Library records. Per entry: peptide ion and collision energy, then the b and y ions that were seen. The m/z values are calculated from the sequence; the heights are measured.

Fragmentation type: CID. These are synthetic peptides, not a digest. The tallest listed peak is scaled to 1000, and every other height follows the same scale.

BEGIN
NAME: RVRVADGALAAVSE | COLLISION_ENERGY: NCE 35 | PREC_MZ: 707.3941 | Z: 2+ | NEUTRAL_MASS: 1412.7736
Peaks
MZ=235.09 | relInt=50 | label=y2
MZ=256.18 | relInt=20 | label=b2
MZ=334.16 | relInt=20 | label=y3
MZ=377.72 | relInt=20 | label=b7^2
MZ=405.20 | relInt=90 | label=y4
MZ=412.28 | relInt=60 | label=b3
MZ=413.24 | relInt=90 | label=b8^2
MZ=469.78 | relInt=190 | label=b9^2
MZ=476.24 | relInt=20 | label=y5
MZ=505.30 | relInt=320 | label=b10^2
MZ=511.35 | relInt=30 | label=b4
MZ=540.82 | relInt=1000 | label=b11^2
MZ=579.81 | relInt=20 | label=y12^2
MZ=582.38 | relInt=100 | label=b5
MZ=589.32 | relInt=30 | label=y6
MZ=590.35 | relInt=610 | label=b12^2
MZ=629.34 | relInt=10 | label=y13^2
MZ=633.87 | relInt=320 | label=b13^2
MZ=697.41 | relInt=680 | label=b6
MZ=717.38 | relInt=50 | label=y8
MZ=754.43 | relInt=20 | label=b7
MZ=825.47 | relInt=30 | label=b8
MZ=832.40 | relInt=10 | label=y9
MZ=938.55 | relInt=20 | label=b9
MZ=1009.59 | relInt=20 | label=b10
MZ=1080.63 | relInt=40 | label=b11
MZ=1158.61 | relInt=20 | label=y12
MZ=1179.70 | relInt=10 | label=b12
MZ=1257.68 | relInt=30 | label=y13
END

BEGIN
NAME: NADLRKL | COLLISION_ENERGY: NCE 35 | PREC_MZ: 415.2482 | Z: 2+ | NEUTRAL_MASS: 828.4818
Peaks
MZ=132.10 | relInt=20 | label=y1
MZ=186.09 | relInt=290 | label=b2
MZ=260.20 | relInt=30 | label=y2
MZ=265.19 | relInt=100 | label=y4^2
MZ=285.65 | relInt=30 | label=b5^2
MZ=301.11 | relInt=110 | label=b3
MZ=322.71 | relInt=170 | label=y5^2
MZ=349.70 | relInt=130 | label=b6^2
MZ=358.23 | relInt=1000 | label=y6^2
MZ=529.38 | relInt=370 | label=y4
MZ=570.30 | relInt=60 | label=b5
MZ=644.41 | relInt=790 | label=y5
MZ=698.39 | relInt=40 | label=b6
MZ=715.45 | relInt=60 | label=y6
END

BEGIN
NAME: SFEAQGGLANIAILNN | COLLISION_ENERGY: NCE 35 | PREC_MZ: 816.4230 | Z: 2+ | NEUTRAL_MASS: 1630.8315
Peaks
MZ=235.11 | relInt=20 | label=b2
MZ=247.10 | relInt=50 | label=y2
MZ=360.19 | relInt=260 | label=y3
MZ=364.15 | relInt=70 | label=b3
MZ=435.19 | relInt=120 | label=b4
MZ=473.27 | relInt=180 | label=y4
MZ=544.31 | relInt=260 | label=y5
MZ=563.25 | relInt=220 | label=b5
MZ=620.27 | relInt=60 | label=b6
MZ=657.39 | relInt=120 | label=y6
MZ=677.29 | relInt=90 | label=b7
MZ=771.44 | relInt=300 | label=y7
MZ=790.37 | relInt=490 | label=b8
MZ=842.47 | relInt=250 | label=y8
MZ=861.41 | relInt=300 | label=b9
MZ=955.56 | relInt=40 | label=y9
MZ=975.45 | relInt=170 | label=b10
MZ=1012.58 | relInt=80 | label=y10
MZ=1069.60 | relInt=260 | label=y11
MZ=1088.54 | relInt=580 | label=b11
MZ=1159.57 | relInt=490 | label=b12
MZ=1197.66 | relInt=90 | label=y12
MZ=1268.70 | relInt=80 | label=y13
MZ=1272.66 | relInt=1000 | label=b13
MZ=1385.74 | relInt=260 | label=b14
END

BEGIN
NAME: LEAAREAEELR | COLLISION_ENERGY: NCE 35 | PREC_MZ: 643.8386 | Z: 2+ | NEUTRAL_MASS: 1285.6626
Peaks
MZ=243.13 | relInt=40 | label=b2
MZ=271.16 | relInt=50 | label=b5^2
MZ=288.20 | relInt=640 | label=y2
MZ=314.17 | relInt=20 | label=b3
MZ=417.25 | relInt=170 | label=y3
MZ=487.26 | relInt=20 | label=y8^2
MZ=500.24 | relInt=20 | label=b9^2
MZ=522.78 | relInt=780 | label=y9^2
MZ=541.31 | relInt=60 | label=b5
MZ=546.29 | relInt=20 | label=y4
MZ=587.30 | relInt=20 | label=y10^2
MZ=617.33 | relInt=170 | label=y5
MZ=670.35 | relInt=70 | label=b6
MZ=741.39 | relInt=40 | label=b7
MZ=746.37 | relInt=130 | label=y6
MZ=870.43 | relInt=340 | label=b8
MZ=999.47 | relInt=1000 | label=b9
MZ=1044.54 | relInt=10 | label=y9
MZ=1112.56 | relInt=140 | label=b10
END

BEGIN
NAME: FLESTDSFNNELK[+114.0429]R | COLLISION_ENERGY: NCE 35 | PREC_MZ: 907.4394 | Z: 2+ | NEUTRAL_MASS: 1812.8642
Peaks
MZ=261.16 | relInt=80 | label=b2
MZ=390.20 | relInt=230 | label=b3
MZ=417.26 | relInt=470 | label=y2
MZ=477.23 | relInt=150 | label=b4
MZ=517.77 | relInt=70 | label=y7^2
MZ=530.34 | relInt=460 | label=y3
MZ=561.29 | relInt=120 | label=y8^2
MZ=578.28 | relInt=100 | label=b5
MZ=618.80 | relInt=90 | label=y9^2
MZ=659.38 | relInt=390 | label=y4
MZ=669.33 | relInt=170 | label=y10^2
MZ=693.31 | relInt=320 | label=b6
MZ=712.84 | relInt=470 | label=y11^2
MZ=773.43 | relInt=740 | label=y5
MZ=777.36 | relInt=840 | label=y12^2
MZ=780.34 | relInt=100 | label=b7
MZ=820.38 | relInt=50 | label=b13^2
MZ=833.91 | relInt=230 | label=y13^2
MZ=887.47 | relInt=830 | label=y6
MZ=927.41 | relInt=110 | label=b8
MZ=1034.54 | relInt=680 | label=y7
MZ=1041.45 | relInt=170 | label=b9
MZ=1121.57 | relInt=1000 | label=y8
MZ=1155.50 | relInt=70 | label=b10
MZ=1236.60 | relInt=710 | label=y9
MZ=1284.54 | relInt=80 | label=b11
MZ=1337.64 | relInt=370 | label=y10
MZ=1397.62 | relInt=80 | label=b12
MZ=1424.68 | relInt=400 | label=y11
MZ=1553.72 | relInt=140 | label=y12
MZ=1639.76 | relInt=490 | label=b13
MZ=1666.80 | relInt=20 | label=y13
END

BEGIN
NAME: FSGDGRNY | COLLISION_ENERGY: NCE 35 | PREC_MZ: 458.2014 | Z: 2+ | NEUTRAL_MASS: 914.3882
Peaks
MZ=182.08 | relInt=45 | label=y1
MZ=235.11 | relInt=295 | label=b2
MZ=341.15 | relInt=45 | label=y6^2
MZ=367.66 | relInt=68 | label=b7^2
MZ=384.67 | relInt=45 | label=y7^2
MZ=407.16 | relInt=114 | label=b4
MZ=452.23 | relInt=68 | label=y3
MZ=509.25 | relInt=205 | label=y4
MZ=620.28 | relInt=136 | label=b6
MZ=624.27 | relInt=91 | label=y5
MZ=681.30 | relInt=1000 | label=y6
MZ=734.32 | relInt=45 | label=b7
MZ=768.33 | relInt=250 | label=y7
END

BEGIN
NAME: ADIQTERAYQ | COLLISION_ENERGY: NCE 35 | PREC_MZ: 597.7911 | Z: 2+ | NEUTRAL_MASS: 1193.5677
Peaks
MZ=300.16 | relInt=90 | label=b3
MZ=310.14 | relInt=290 | label=y2
MZ=381.18 | relInt=80 | label=y3
MZ=428.21 | relInt=80 | label=b4
MZ=443.22 | relInt=40 | label=b8^2
MZ=448.22 | relInt=60 | label=y7^2
MZ=504.76 | relInt=270 | label=y8^2
MZ=524.76 | relInt=190 | label=b9^2
MZ=529.26 | relInt=90 | label=b5
MZ=537.28 | relInt=160 | label=y4
MZ=562.27 | relInt=10 | label=y9^2
MZ=658.30 | relInt=60 | label=b6
MZ=666.32 | relInt=180 | label=y5
MZ=767.37 | relInt=410 | label=y6
MZ=814.41 | relInt=170 | label=b7
MZ=885.44 | relInt=470 | label=b8
MZ=895.43 | relInt=180 | label=y7
MZ=1008.51 | relInt=10 | label=y8
MZ=1048.51 | relInt=1000 | label=b9
END

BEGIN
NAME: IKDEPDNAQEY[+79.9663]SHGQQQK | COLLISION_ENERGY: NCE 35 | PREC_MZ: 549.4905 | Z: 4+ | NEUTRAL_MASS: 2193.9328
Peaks
MZ=242.19 | relInt=40 | label=b2
MZ=243.63 | relInt=20 | label=b4^2
MZ=275.17 | relInt=10 | label=y2
MZ=292.16 | relInt=20 | label=b5^2
MZ=294.66 | relInt=10 | label=y5^2
MZ=349.67 | relInt=70 | label=b6^2
MZ=352.48 | relInt=10 | label=y8^3
MZ=357.21 | relInt=30 | label=b3
MZ=363.19 | relInt=30 | label=y6^2
MZ=395.50 | relInt=70 | label=y9^3
MZ=403.23 | relInt=60 | label=y3
MZ=406.70 | relInt=240 | label=y7^2
MZ=438.18 | relInt=490 | label=y10^3
MZ=442.21 | relInt=640 | label=b8^2
MZ=461.86 | relInt=450 | label=y11^3
MZ=486.26 | relInt=350 | label=b4
MZ=499.88 | relInt=430 | label=y12^3
MZ=506.24 | relInt=500 | label=b9^2
MZ=528.22 | relInt=760 | label=y8^2
MZ=531.29 | relInt=1000 | label=y4
MZ=536.55 | relInt=830 | label=b13^3
MZ=538.22 | relInt=380 | label=y13^3
MZ=570.76 | relInt=600 | label=b10^2
MZ=583.31 | relInt=390 | label=b5
MZ=588.31 | relInt=50 | label=y5
MZ=592.74 | relInt=980 | label=y9^2
MZ=598.24 | relInt=10 | label=b15^3
MZ=613.58 | relInt=20 | label=y15^3
MZ=640.93 | relInt=60 | label=b16^3
MZ=651.93 | relInt=120 | label=y16^3
MZ=656.77 | relInt=710 | label=y10^2
MZ=683.62 | relInt=30 | label=b17^3
MZ=692.28 | relInt=380 | label=b11^2
MZ=694.62 | relInt=150 | label=y17^3
MZ=698.34 | relInt=190 | label=b6
MZ=725.37 | relInt=40 | label=y6
MZ=735.79 | relInt=20 | label=b12^2
MZ=749.31 | relInt=140 | label=y12^2
MZ=806.82 | relInt=30 | label=y13^2
MZ=812.40 | relInt=130 | label=y7
MZ=855.35 | relInt=60 | label=y14^2
MZ=883.42 | relInt=160 | label=b8
END

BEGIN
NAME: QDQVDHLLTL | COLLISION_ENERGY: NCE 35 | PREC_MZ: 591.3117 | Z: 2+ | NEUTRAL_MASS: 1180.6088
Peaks
MZ=233.15 | relInt=440 | label=y2
MZ=244.09 | relInt=30 | label=b2
MZ=346.23 | relInt=20 | label=y3
MZ=372.15 | relInt=30 | label=b3
MZ=405.74 | relInt=20 | label=y7^2
MZ=418.70 | relInt=20 | label=b7^2
MZ=459.32 | relInt=20 | label=y4
MZ=469.77 | relInt=60 | label=y8^2
MZ=475.24 | relInt=130 | label=b8^2
MZ=525.76 | relInt=1000 | label=b9^2
MZ=527.28 | relInt=50 | label=y9^2
MZ=711.40 | relInt=90 | label=y6
MZ=723.31 | relInt=50 | label=b6
MZ=810.47 | relInt=40 | label=y7
MZ=836.39 | relInt=70 | label=b7
MZ=938.53 | relInt=100 | label=y8
MZ=949.47 | relInt=620 | label=b8
MZ=1050.52 | relInt=20 | label=b9
MZ=1053.56 | relInt=20 | label=y9
END

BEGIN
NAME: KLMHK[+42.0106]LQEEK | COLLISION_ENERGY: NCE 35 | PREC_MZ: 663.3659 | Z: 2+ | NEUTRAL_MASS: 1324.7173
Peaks
MZ=242.19 | relInt=50 | label=b2
MZ=276.16 | relInt=150 | label=y2
MZ=340.70 | relInt=30 | label=b5^2
MZ=373.23 | relInt=80 | label=b3
MZ=397.24 | relInt=10 | label=b6^2
MZ=405.20 | relInt=100 | label=y3
MZ=461.27 | relInt=60 | label=b7^2
MZ=477.26 | relInt=160 | label=y7^2
MZ=510.29 | relInt=250 | label=b4
MZ=525.79 | relInt=250 | label=b8^2
MZ=533.26 | relInt=240 | label=y4
MZ=542.78 | relInt=320 | label=y8^2
MZ=590.31 | relInt=520 | label=b9^2
MZ=599.32 | relInt=850 | label=y9^2
MZ=646.34 | relInt=1000 | label=y5
MZ=680.39 | relInt=160 | label=b5
MZ=793.48 | relInt=240 | label=b6
MZ=816.45 | relInt=420 | label=y6
MZ=921.53 | relInt=230 | label=b7
MZ=953.51 | relInt=620 | label=y7
MZ=1050.58 | relInt=500 | label=b8
MZ=1084.55 | relInt=400 | label=y8
MZ=1179.62 | relInt=330 | label=b9
MZ=1197.63 | relInt=230 | label=y9
END

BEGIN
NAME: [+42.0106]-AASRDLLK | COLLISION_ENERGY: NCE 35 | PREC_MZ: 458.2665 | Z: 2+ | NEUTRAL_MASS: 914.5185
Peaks
MZ=147.11 | relInt=170 | label=y1
MZ=185.09 | relInt=20 | label=b2
MZ=260.20 | relInt=90 | label=y2
MZ=366.22 | relInt=40 | label=y6^2
MZ=373.28 | relInt=460 | label=y3
MZ=401.74 | relInt=200 | label=y7^2
MZ=428.23 | relInt=40 | label=b4
MZ=488.31 | relInt=30 | label=y4
MZ=543.25 | relInt=770 | label=b5
MZ=644.41 | relInt=20 | label=y5
MZ=656.34 | relInt=420 | label=b6
MZ=731.44 | relInt=60 | label=y6
MZ=769.42 | relInt=1000 | label=b7
MZ=802.48 | relInt=50 | label=y7
END